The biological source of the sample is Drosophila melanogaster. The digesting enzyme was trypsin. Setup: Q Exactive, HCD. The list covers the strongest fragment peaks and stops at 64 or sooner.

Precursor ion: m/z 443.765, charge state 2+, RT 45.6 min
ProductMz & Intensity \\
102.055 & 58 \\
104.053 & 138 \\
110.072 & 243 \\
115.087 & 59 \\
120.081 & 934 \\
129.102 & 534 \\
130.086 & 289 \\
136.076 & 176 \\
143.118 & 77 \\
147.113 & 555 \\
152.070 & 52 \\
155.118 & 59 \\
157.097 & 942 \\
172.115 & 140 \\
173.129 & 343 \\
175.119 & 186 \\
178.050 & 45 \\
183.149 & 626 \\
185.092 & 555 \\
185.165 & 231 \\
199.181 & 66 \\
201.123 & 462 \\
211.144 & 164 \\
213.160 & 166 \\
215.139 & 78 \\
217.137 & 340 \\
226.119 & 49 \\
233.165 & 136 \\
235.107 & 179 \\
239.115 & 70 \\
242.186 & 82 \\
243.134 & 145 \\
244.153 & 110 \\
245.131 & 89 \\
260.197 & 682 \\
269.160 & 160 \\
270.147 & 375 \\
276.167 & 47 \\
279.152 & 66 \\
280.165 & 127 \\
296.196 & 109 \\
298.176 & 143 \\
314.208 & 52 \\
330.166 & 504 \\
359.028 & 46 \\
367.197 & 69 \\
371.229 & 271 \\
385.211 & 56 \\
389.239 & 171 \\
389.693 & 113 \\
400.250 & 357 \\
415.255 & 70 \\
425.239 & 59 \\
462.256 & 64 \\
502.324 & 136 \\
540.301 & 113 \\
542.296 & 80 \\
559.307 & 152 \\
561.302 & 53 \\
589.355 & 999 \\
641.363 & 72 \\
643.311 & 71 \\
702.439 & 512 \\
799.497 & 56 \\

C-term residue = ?
Lysine (K)

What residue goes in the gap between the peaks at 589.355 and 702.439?
Gap 113.084: leucine or isoleucine (L/I), residue mass 113.084.

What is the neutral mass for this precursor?
885.515 Da; that is (m/z − 1.00728) times 2.

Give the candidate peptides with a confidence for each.
1. SPISIEIK - very high, 99%

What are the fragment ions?
147.113 = y1+ +K; 260.197 = y2+ +I; 389.239 = y3+ +E; 502.324 = y4+ +I; 589.355 = y5+ +S; 702.439 = y6+ +I; 799.497 = y7+ +P; 400.250 = y7++; 185.092 = b2+ +SP; 298.176 = b3+ +I; 385.211 = b4+ +S; 129.102 = y1-H2O+; 130.086 = y1-NH3+; 242.186 = y2-H2O+; 371.229 = y3-H2O+; 280.165 = b3-H2O+; 367.197 = b4-H2O+; 157.097 = a2+; 173.129 = internal IS-CO; 183.149 = internal PI-CO; 201.123 = internal IS; 211.144 = internal PI; 215.139 = internal IE-CO; 243.134 = internal IE; 296.196 = internal ISI-H2O; 314.208 = internal ISI; 330.166 = internal SIE; 540.301 = internal PISIE; 102.055 = imm. E

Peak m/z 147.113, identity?
The signal at m/z 147.113 corresponds to y1+, namely the last residue (K), charge 1+.

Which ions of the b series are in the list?
b2, b3 and b4.

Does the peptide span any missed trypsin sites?
No missed sites.

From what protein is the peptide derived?
Uncharacterized protein CG1677 (CG1677, Q0E5N4), residues 907 to 914; it is shared, with other genes numbering 1.